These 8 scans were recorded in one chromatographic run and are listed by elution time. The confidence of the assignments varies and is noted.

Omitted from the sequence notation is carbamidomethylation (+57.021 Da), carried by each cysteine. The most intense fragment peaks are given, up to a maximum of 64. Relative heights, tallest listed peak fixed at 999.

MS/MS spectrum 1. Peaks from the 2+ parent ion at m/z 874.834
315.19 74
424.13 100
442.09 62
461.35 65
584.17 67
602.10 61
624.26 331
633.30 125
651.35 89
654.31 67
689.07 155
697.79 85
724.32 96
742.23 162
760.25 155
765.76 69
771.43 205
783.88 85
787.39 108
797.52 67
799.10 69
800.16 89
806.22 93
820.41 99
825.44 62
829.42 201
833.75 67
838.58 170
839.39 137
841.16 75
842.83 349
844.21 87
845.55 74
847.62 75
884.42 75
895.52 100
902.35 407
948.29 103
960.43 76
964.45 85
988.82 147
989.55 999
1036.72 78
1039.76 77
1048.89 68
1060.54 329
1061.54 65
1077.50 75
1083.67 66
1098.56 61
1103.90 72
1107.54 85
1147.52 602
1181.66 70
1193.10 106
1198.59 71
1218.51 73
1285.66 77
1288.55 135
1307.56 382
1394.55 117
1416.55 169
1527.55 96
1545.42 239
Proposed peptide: AD(-18.01)GESCSASMM(+15.99)YQEGK (prob. 65%) / ADGE(-18.01)SCSASMM(+15.99)YQEGK (prob. 20%)
These differ only in where the modification sits.
Species: Homo sapiens; Observed mass: 1747.653 Da
Assigned peaks under the best match: 989.55 [y_8], 1147.52 [y_10], 902.35 [y_7], 1307.56 [y_11], 624.26 [y_5], 1060.54 [y_9], 1545.42 [b_14], 771.43 [y_6], 829.42 [b_9-18], 1416.55 [b_13], 742.23 [b_8-18], 689.07 [b_7 or y_12-18^2+], 760.25 [b_8], 1288.55 [b_12], 1394.55 [y_12], 424.13 [b_5-18], 1527.55 [b_14-18], 697.79 [y_12^2+], 1107.54 [b_11-18], 960.43 [b_10-18], 884.42 [y_7-18], 315.19 [y_3-18], 584.17 [b_6-18], 654.31 [y_11^2+], 461.35 [y_4], 1061.54 [y_9 isotope], 442.09 [b_5], 602.10 [b_6]

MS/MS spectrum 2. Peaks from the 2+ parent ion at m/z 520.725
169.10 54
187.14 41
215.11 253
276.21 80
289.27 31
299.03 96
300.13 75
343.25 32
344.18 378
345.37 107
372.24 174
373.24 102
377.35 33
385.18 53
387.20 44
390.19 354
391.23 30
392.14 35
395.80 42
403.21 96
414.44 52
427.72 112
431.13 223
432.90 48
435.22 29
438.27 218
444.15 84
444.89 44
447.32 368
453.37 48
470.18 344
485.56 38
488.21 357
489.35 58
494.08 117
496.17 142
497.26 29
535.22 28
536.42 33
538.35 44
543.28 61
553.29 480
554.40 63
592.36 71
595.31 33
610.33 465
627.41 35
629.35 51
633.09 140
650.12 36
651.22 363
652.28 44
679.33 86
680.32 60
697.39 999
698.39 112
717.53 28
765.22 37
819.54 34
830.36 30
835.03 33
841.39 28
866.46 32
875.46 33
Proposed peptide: (+27.99)-WESGYNTR (prob. 90%)
Molecular formula: C45H61N13O16; Matched intensity: 66%; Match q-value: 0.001; Species: Homo sapiens; Observed mass: 1039.435 Da
Assigned peaks: 697.39 [y_6], 553.29 [y_4], 610.33 [y_5], 344.18 [b_2], 651.22 [b_5], 488.21 [b_4], 390.19 [y_3], 470.18 [b_4-18], 215.11 [b_1], 431.13 [b_3], 372.24 [y_3-18], 698.39 [y_6 isotope], 403.21 [a_3], 679.33 [y_6-18], 276.21 [y_2], 592.36 [y_5-18], 554.40 [y_4 isotope], 489.35 [b_4 isotope], 652.28 [b_5 isotope], 187.14 [a_1], 765.22 [b_6], 866.46 [b_7], 391.23 [y_3 isotope], 535.22 [y_4-18]

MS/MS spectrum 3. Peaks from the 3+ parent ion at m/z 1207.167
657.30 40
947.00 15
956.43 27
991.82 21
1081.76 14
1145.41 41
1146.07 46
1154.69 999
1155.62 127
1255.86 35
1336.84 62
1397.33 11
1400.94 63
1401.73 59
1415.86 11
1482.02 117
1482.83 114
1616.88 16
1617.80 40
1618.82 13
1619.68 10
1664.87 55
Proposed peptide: VPLKHELEMSKESEHDSDESSDDDSDSEEPSK selected as M+2 (prob. 60%) / CCPECISRNGYCVYEETGEFMSSNASEVKR (prob. 15%)
More than one peptide fits the precursor and some of the fragments.
Observed mass: 3618.479 Da (M+2 peak)
Assigned peaks under the best match: 1154.69 [b_20^2+], 1400.94 [y_25^2+], 1336.84 [y_24^2+], 1145.41 [b_20-18^2+], 1255.86 [b_22^2+]

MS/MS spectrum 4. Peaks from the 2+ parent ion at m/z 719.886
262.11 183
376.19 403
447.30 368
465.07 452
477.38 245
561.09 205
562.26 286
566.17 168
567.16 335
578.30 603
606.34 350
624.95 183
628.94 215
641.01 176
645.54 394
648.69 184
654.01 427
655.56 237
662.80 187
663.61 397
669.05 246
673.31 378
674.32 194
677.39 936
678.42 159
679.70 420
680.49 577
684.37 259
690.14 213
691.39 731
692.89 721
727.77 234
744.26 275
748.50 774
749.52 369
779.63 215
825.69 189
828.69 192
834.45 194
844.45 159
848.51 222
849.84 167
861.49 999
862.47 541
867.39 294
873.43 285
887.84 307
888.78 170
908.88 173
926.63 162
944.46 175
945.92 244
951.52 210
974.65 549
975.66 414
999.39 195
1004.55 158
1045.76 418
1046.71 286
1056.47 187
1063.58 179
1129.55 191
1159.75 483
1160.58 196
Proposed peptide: (+27.99)-NHNALLASLTTQK (prob. 85%)
Molecular formula: C61H103N19O21; Matched intensity: 48%; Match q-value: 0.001; Species: Homo sapiens; Observed mass: 1437.757 Da
Assigned peaks: 861.49 [y_8], 677.39 [y_6], 748.50 [y_7], 691.39 [b_6], 578.30 [b_5], 974.65 [y_9], 862.47 [y_8 isotope], 1159.75 [y_11], 465.07 [b_4], 1045.76 [y_10], 975.66 [y_9 isotope], 376.19 [y_3], 749.52 [y_7 isotope], 447.30 [b_4-18], 1046.71 [y_10 isotope], 744.26 [b_7-18], 477.38 [y_4], 1160.58 [y_11 isotope], 262.11 [b_2-18], 1063.58 [b_10], 944.46 [b_9-18], 844.45 [y_8-17], 678.42 [y_6 isotope]

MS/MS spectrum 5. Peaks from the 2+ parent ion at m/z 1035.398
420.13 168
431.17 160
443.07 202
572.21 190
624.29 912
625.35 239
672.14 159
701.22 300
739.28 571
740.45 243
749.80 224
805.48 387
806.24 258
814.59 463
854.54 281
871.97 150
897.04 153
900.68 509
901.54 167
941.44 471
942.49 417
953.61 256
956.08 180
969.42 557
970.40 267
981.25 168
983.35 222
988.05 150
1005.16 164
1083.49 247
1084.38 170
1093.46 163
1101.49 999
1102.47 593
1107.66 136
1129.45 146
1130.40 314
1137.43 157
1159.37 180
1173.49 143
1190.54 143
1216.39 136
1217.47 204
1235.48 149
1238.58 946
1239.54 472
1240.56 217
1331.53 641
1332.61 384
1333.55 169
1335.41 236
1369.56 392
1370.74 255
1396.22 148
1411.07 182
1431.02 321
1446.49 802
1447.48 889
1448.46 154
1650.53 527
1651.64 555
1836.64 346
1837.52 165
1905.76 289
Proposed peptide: (+27.99)-IEGDEEMHCSDDGFWSK (prob. 90%)
Molecular formula: C86H120N22O34S2; Matched intensity: 72%; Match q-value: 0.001; Species: Homo sapiens; Observed mass: 2068.781 Da
Assigned peaks: 1101.49 [y_9], 1238.58 [y_10], 624.29 [y_5], 1447.48 [b_12 isotope], 1446.49 [b_12], 1331.53 [b_11], 1102.47 [y_9 isotope], 739.28 [y_6], 969.42 [b_8], 1651.64 [b_14 isotope], 1650.53 [b_14], 900.68 [y_15^2+], 1239.54 [y_10 isotope], 941.44 [y_8], 814.59 [y_13^2+], 1369.56 [y_11], 1332.61 [b_11 isotope], 1836.64 [b_15], 701.22 [b_6], 1905.76 [b_16-18], 854.54 [y_7], 970.40 [b_8 isotope], 1370.74 [y_11 isotope], 1083.49 [y_9-18], 740.45 [y_6 isotope], 625.35 [y_5 isotope], 749.80 [y_12^2+], 443.07 [b_4], 572.21 [b_5], 956.08 [y_16-18^2+], 1084.38 [y_9-18 isotope], 420.13 [y_3], 1837.52 [b_15 isotope], 871.97 [y_14^2+], 1129.45 [b_9], 1216.39 [b_10]

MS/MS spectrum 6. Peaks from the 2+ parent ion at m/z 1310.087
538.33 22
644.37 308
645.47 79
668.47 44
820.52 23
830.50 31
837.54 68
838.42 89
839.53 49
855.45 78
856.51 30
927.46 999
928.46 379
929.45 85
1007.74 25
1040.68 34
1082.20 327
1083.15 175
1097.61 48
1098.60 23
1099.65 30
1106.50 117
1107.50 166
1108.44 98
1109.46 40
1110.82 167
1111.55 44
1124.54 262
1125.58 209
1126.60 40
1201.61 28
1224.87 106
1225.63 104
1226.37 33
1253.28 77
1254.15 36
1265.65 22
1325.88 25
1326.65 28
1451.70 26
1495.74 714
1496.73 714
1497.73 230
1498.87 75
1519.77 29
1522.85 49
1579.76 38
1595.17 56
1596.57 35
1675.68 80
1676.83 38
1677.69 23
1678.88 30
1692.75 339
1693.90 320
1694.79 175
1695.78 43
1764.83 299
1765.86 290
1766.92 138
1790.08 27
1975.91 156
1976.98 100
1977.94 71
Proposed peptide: NGPMGPPGM(+31.99)PGVP(+15.99)GPMGIPGEPGEEGR (prob. 25%) / NGPMGPPGM(+31.99)PGVPGPM(+15.99)GIPGEPGEEGR (prob. 10%)
These differ only in where the modification sits.
Observed mass: 2618.159 Da
Assigned peaks under the best match: 927.46 [y_9], 1495.74 [y_15], 1496.73 [y_15 isotope], 928.46 [y_9 isotope], 1692.75 [b_18], 1082.20 [y_22^2+], 1693.90 [b_18 isotope], 644.37 [y_6], 1124.54 [b_12], 1125.58 [b_12 isotope], 1110.82 [y_23^2+], 1107.50 [b_12-17], 1975.91 [b_21], 1106.50 [b_12-18], 1224.87 [y_25^2+], 1976.98 [b_21 isotope], 1108.44 [b_12-17 isotope], 1675.68 [b_18-17], 645.47 [y_6 isotope], 1253.28 [y_26^2+], 1522.85 [b_16], 1097.61 [y_11], 1676.83 [b_18-17 isotope], 1579.76 [b_17], 1040.68 [y_10], 830.50 [y_8], 1098.60 [y_11 isotope]

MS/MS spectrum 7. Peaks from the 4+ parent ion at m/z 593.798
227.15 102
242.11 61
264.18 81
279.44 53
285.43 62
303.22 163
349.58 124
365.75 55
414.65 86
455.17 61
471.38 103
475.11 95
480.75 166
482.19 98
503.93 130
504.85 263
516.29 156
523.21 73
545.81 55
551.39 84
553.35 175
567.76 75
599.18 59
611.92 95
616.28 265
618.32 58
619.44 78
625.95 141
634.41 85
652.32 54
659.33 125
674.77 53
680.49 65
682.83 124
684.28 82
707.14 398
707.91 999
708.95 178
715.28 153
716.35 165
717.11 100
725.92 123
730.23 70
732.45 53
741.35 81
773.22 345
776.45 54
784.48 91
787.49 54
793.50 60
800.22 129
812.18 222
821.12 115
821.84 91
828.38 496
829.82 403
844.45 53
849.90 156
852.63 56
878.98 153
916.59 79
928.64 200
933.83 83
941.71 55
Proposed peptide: DKDQEVLLQT(-18.01)FLDDASPGDKR (prob. 65%) / DKDQEVLLQTFLD(-18.01)DASPGDKR (prob. 10%) / DKDQEVLLQTFLDD(-18.01)ASPGDKR (prob. 5%)
These differ only in where the modification sits.
Species: Homo sapiens; Observed mass: 2371.163 Da
Assigned peaks under the best match: 828.38 [b_7], 829.82 [y_15^2+], 707.14 [b_12^2+], 773.22 [y_14^2+], 616.28 [b_5], 480.75 [y_9^2+], 716.35 [y_13^2+], 303.22 [y_2], 715.28 [b_6], 878.98 [y_16^2+], 659.33 [y_6], 471.38 [b_8^2+], 475.11 [y_4], 821.84 [b_14^2+], 414.65 [b_7^2+], 567.76 [b_10-18^2+], 730.23 [y_7], 599.18 [b_5-17], 365.75 [y_7^2+], 652.32 [y_12^2+]

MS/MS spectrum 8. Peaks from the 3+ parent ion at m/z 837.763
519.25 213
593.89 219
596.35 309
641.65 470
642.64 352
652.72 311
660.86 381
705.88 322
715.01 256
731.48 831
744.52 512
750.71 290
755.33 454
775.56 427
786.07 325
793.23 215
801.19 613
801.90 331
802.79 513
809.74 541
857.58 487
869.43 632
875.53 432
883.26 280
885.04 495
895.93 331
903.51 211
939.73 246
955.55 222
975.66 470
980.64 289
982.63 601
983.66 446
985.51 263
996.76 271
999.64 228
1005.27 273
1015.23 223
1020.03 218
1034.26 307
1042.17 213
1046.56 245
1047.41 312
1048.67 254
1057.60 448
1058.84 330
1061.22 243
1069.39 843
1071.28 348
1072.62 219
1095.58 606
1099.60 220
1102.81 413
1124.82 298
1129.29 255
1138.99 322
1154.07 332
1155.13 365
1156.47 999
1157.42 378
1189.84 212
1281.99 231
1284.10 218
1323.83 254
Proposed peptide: (+27.99)-NFVASHIANILNSEELDIQDLK (prob. 25%)
Observed mass: 2510.267 Da
Assigned peaks: 1069.39 [b_19^2+], 731.48 [y_6], 1095.58 [b_10], 982.63 [b_9], 983.66 [b_9 isotope], 1102.81 [y_9], 652.72 [y_11^2+], 1005.27 [b_18^2+], 939.73 [b_17-18^2+], 955.55 [y_8-18], 519.25 [a_5], 1189.84 [y_10]

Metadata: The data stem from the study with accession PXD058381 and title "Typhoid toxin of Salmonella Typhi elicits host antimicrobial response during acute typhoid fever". Sample source (organism): Homo sapiens. Plasma proteomics of human participants challenged with wild-type toxigenic or toxin-negative Salmonella Typhi, compared with uninfected baseline samples. The study asks which host proteins are released in response to typhoid toxin during bacteraemia. The sample: material: blood plasma, immunodepleted of 14 abundant proteins. Proteins were subjected to digestion with trypsin. Acquisition details: instrument LTQ Orbitrap Elite, fragmentation CID. Fragment tolerance: 0.5 m/z.